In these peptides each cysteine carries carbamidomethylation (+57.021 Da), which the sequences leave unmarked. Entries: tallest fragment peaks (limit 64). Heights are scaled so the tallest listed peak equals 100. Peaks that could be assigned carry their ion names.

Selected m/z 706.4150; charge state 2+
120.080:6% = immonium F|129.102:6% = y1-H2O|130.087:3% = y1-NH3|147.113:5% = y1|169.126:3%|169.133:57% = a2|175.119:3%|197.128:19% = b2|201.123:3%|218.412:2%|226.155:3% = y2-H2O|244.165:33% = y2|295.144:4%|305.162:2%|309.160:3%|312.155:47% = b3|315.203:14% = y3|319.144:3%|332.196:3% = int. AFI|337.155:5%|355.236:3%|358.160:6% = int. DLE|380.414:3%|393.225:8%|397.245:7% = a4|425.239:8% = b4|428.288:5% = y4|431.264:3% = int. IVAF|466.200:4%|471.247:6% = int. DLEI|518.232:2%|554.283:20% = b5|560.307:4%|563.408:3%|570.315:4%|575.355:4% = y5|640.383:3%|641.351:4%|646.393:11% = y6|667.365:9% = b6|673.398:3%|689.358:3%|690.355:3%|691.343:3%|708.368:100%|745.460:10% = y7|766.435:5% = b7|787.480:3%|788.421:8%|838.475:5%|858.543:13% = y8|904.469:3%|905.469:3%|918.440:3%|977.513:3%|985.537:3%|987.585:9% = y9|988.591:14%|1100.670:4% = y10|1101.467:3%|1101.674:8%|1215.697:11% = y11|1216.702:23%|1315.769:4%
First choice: PVDLEIVAFIAPK
Estimated confidence: 99%
Next best: none
Molecular formula: C68H110N14O18
Calculated mass: 1410.8123 Da
Precursor error: +2.3 ppm
Intensity explained: 56%
Backbone bonds with an ion: 11 of 12
Order not shown by the fragments: P1-V2

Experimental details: Material from Prevotella intermedia ATCC 25611 = DSM 20706 was analysed. Sample details: strain: ATCC 25611. Protein cleavage by trypsin. Mass spectrometer: Orbitrap Fusion Lumos.